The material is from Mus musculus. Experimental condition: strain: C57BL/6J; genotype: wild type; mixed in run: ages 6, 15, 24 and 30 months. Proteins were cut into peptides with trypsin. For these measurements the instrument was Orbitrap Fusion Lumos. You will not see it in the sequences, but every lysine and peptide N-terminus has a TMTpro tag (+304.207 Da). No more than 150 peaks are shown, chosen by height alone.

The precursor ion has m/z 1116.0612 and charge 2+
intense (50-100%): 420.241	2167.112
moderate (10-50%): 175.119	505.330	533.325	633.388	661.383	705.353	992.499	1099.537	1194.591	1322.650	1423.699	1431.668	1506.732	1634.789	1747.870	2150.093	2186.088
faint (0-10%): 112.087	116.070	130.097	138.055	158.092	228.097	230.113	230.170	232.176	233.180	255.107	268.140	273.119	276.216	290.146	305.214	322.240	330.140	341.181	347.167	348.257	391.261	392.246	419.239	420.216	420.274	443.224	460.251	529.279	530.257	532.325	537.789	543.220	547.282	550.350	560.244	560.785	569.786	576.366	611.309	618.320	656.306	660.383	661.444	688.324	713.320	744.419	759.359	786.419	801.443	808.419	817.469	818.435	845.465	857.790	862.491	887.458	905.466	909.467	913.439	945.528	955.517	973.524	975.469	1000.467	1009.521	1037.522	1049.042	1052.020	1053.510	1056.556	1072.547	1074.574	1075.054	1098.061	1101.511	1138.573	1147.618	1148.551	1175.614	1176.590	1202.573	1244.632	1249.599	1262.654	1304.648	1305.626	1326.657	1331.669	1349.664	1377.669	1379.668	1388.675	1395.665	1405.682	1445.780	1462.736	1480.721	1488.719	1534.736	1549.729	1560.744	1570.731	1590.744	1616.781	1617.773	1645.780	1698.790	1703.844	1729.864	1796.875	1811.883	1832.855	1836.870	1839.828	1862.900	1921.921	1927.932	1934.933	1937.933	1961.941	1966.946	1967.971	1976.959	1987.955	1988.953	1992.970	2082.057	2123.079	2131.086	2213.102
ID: DIQM(ox)TQTTSSLSASLGDR
Posterior probability: 0.99
Mods: oxidation on M4; Calculated mass: 2230.1072 Da; Mass error: +0.3 ppm; Share of listed intensity explained: 56%; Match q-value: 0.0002; Neutral mass: 2230.108 Da; Residues whose order the peaks leave open: none
Annotation: b1 = 420.241, y1 = 175.119, b3 = 661.383, b2 = 533.325, y17-64 = 1747.870, y13 = 1322.650, y15-64 = 1506.732, y14 = 1423.699, a2 = 505.330, y12 = 1194.591, y10 = 992.499, a3 = 633.388, y16-64 = 1634.789, y7 = 705.353, y6 = 618.320, b4-64 = 744.419, y5 = 547.282, y9 = 905.466, y8 = 818.435, b6-64 = 973.524, y3 = 347.167, intact tag = 305.214, b6 = 1037.522, y13-17 = 1305.626, y4 = 460.251, b5-64 = 845.465, b4 = 808.419, y1-17 = 158.092, b7-64 = 1074.574, y4-17 = 443.224, b5 = 909.467, y14-18 = 1405.682, y12-18 = 1176.590, y16 = 1698.790, y3-17 = 330.140, a1 = 392.246, y13-18 = 1304.648, y17 = 1811.883, y5-17 = 530.257, y9-18 = 887.458, b9-64 = 1262.654, y7-17 = 688.324, b8-64 = 1175.614, immonium R-17 = 112.087, b9 = 1326.657, y10-17 = 975.469, b10-18 = 1395.665, y2 = 290.146, y2-17 = 273.119, internal-TQ = 230.113, b7 = 1138.573, y15 = 1570.731